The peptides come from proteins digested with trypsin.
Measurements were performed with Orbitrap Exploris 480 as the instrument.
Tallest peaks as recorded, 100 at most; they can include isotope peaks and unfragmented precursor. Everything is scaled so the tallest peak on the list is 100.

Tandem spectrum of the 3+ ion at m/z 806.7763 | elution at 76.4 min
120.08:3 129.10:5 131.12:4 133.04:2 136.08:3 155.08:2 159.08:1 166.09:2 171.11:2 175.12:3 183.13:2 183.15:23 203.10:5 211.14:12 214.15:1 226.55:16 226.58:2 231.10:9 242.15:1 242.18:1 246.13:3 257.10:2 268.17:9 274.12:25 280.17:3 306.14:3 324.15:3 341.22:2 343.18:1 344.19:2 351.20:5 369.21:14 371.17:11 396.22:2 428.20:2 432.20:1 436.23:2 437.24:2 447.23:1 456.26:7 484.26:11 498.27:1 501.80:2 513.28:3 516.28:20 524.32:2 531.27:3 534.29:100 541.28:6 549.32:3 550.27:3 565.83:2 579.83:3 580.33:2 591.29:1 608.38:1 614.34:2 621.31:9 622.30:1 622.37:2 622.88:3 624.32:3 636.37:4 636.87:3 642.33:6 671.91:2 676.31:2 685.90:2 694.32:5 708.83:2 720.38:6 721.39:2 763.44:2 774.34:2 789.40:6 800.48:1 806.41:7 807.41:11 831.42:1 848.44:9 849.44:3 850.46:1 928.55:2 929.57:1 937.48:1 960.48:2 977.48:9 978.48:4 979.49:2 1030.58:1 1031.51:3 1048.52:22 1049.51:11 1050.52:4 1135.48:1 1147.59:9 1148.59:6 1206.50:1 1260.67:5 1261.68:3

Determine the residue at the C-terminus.
Arginine, R.

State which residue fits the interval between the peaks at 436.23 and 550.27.
Difference 114.04, in line with asparagine (N) (residue mass 114.04).

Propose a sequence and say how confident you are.
1. TELKKYPGIQLVAEQVANFNR (confidence 99%)

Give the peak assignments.
1048.52,y_9
1049.51,y_9 iso1
1147.59,y_10
268.17,internal-PGI
977.48,y_8
231.10,b_2
621.31,y_5
848.44,y_7
720.38,y_6
1148.59,y_10 iso1
1260.67,y_11
203.10,a_2
978.48,y_8 iso1
1050.52,y_9 iso2
636.37,b_11++
175.12,y_1
550.27,y_4
1261.68,y_11 iso1
136.08,imm Y
579.83,b_10++
120.08,imm F
636.87,b_11++ iso1
849.44,y_7 iso1
685.90,b_12++
580.33,b_10++ iso1
396.22,internal-PGIQ
341.22,internal-QLV
763.44,b_6
344.19,b_3
979.49,y_8 iso2
436.23,y_3
608.38,internal-PGIQLV

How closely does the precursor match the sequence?
Theoretical m/z 806.7762; mass error +0.2 ppm.

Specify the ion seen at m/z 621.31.
The ion observed at m/z 621.31 is y_5. It represents the last 5 residues (ANFNR), charge 1+.